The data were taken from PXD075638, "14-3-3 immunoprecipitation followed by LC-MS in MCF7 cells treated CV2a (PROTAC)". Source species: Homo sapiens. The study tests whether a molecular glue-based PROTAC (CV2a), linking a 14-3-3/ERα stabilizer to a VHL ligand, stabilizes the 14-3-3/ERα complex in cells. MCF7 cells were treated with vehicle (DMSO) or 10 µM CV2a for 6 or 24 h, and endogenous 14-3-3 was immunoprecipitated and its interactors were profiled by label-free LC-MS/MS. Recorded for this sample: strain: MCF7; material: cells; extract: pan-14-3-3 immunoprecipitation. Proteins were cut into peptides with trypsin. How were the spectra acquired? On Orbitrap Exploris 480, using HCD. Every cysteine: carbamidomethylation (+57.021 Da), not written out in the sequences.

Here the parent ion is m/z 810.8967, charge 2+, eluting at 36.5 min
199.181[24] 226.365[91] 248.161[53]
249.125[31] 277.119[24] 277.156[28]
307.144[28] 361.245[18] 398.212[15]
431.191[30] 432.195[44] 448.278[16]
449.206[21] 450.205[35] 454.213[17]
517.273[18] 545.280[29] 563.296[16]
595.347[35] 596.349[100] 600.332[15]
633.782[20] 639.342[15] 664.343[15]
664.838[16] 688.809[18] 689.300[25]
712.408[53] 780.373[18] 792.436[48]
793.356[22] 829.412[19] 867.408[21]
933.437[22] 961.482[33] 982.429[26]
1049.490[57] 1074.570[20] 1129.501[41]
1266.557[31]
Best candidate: LIQHFDSPTQFCK (0.99)
Modified residues: only the fixed ones; Formula: C73H109N19O21S; Calculated mass: 1619.7766 Da; Precursor mass error: +1.4 ppm; Matched intensity: 22%; Bond coverage: 7 of 12; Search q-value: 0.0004; Measured neutral mass: 1619.779 Da; Residues whose order the peaks leave open: L1-Q3, P8-Q10, C12-K13
Peak assignments:
199.181[24][a2] 226.365[91][none] 248.161[53][none]
249.125[31][none] 277.119[24][none] 277.156[28][none]
307.144[28][y2] 361.245[18][none] 398.212[15][none]
431.191[30][none] 432.195[44][none] 448.278[16][none]
449.206[21][none] 450.205[35][none] 454.213[17][y3]
517.273[18][none] 545.280[29][none] 563.296[16][none]
595.347[35][none] 596.349[100][none] 600.332[15][none]
633.782[20][y10^2] 639.342[15][none] 664.343[15][none]
664.838[16][none] 688.809[18][y11-H2O^2] 689.300[25][y11-NH3^2]
712.408[53][none] 780.373[18][y6] 792.436[48][none]
793.356[22][none] 829.412[19][none] 867.408[21][y7]
933.437[22][none] 961.482[33][none] 982.429[26][y8]
1049.490[57][none] 1074.570[20][none] 1129.501[41][y9]
1266.557[31][y10]